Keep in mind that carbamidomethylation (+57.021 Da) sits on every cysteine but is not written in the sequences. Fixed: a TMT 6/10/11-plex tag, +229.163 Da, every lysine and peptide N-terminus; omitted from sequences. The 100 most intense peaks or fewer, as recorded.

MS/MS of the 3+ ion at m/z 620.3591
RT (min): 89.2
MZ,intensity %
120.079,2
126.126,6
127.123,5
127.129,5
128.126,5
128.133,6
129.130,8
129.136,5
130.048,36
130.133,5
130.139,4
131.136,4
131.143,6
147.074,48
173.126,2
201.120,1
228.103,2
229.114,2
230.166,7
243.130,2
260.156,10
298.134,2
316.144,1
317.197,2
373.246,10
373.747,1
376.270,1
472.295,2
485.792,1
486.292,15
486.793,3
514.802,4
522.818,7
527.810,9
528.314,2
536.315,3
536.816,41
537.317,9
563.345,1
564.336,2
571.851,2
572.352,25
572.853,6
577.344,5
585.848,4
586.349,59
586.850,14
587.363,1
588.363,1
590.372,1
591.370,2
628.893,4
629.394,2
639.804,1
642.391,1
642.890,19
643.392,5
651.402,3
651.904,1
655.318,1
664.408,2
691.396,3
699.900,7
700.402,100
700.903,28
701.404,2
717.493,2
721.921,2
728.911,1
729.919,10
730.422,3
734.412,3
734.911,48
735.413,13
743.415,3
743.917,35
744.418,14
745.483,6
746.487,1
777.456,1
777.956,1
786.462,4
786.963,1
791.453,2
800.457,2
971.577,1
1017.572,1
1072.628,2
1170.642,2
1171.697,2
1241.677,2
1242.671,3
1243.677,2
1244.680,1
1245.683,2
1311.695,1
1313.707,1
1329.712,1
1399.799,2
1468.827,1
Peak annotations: 126.126 is reporter ion, 127.123 is reporter ion, 127.129 is reporter ion, 128.126 is reporter ion, 128.133 is reporter ion, 129.130 is reporter ion, 129.136 is reporter ion, 130.133 is reporter ion, 130.139 is reporter ion, 131.136 is reporter ion, 131.143 is reporter ion, 147.074 is y1, 173.126 is internal-TV-CO, 201.120 is internal-TV, 229.114 is internal-ID, 230.166 is cleaved tag, 243.130 is y2-NH3, 260.156 is y2, 298.134 is internal-IDS-H2O, 316.144 is internal-IDS, 317.197 is b1, 373.246 is b3++, 373.747 is b3++ isotope, 486.292 is b5++, 486.793 is b5++ isotope, 527.810 is b6-H2O++, 528.314 is b6-H2O++ isotope, 536.816 is b6++, 537.317 is b6++ isotope, 577.344 is b7-H2O++, 586.349 is b7++, 586.850 is b7++ isotope, 642.890 is b8++, 643.392 is b8++ isotope, 655.318 is internal-PETVID, 691.396 is b9-H2O++, 700.402 is b9++, 700.903 is b9++ isotope, 701.404 is b9++ 2nd isotope, 717.493 is a3, 734.911 is b10-H2O++, 735.413 is b10-H2O++ isotope, 743.917 is b10++, 744.418 is b10++ isotope, 745.483 is b3, 746.487 is b3 isotope, 791.453 is b11-H2O++, 800.457 is b11++, 971.577 is b5, 1072.628 is b6, 1171.697 is b7, 1399.799 is b9, 1468.827 is b10-H2O
Plausible peptides:
  SAKPETVIDSLLQ, high
Precursor error: -14.1 ppm
Backbone bonds with an ion: 10 of 12
Taxon: Mus musculus
Order taken from the database: A2-K3, P4-E5

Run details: Derived from Mus musculus. Experimental condition: run type: fraction series; material: striatum; mixed conditions: vehicle + L-dopa and sitagliptin + L-dopa; fraction: fraction 05. Cleavage enzyme: trypsin. The instrument was Orbitrap Exploris 240, and the fragmentation method was HCD.